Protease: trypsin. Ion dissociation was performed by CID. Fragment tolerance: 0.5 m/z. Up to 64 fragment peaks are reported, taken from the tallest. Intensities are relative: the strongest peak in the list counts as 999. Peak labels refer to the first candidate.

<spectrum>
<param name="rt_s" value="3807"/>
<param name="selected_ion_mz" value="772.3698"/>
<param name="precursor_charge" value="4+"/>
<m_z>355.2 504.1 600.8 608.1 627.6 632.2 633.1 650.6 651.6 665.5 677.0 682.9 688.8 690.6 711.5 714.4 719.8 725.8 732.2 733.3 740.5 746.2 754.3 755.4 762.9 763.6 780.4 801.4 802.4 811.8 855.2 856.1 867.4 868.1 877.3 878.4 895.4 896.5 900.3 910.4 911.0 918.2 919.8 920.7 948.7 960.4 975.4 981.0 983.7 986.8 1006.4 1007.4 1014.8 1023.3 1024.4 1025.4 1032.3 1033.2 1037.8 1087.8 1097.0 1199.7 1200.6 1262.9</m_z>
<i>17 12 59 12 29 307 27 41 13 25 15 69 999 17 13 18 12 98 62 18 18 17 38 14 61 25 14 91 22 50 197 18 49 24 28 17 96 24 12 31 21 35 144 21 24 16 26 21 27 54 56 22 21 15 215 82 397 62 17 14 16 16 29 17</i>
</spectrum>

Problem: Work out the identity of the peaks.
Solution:
665.5: y_5
632.2: y_10^2
919.8: y_15^2
983.7: y_16^2 +Q
1032.3: y_17^2 +P
688.8: y_17^3
732.2: b_6
895.4: b_7 +Y
1024.4: b_8 +E
877.3: b_7-H2O
1006.4: b_8-H2O
725.8: y_18-H2O^3 or y_18-NH3^3
855.2: y_14^2 or b_14^2
733.3: b_6 iso1
878.4: b_7-H2O iso1
896.5: b_7 iso1

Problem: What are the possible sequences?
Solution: [+42.0106]-SDDKPFYEPQESDEDPKPKFELYIK (99%)

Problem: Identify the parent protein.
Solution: Chloride intracellular channel protein 4 (A0A7L7T088), residues 2 to 26 (other genes whose proteins hold it: 1).

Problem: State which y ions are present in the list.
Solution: y5, y10, y15, y16 and y17.

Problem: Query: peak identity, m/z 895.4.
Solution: That peak, m/z 895.4, is b_7: the first 7 residues (SDDKPFY), charge 1+.

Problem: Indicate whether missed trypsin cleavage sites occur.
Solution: 1, on the C-terminal side of K19.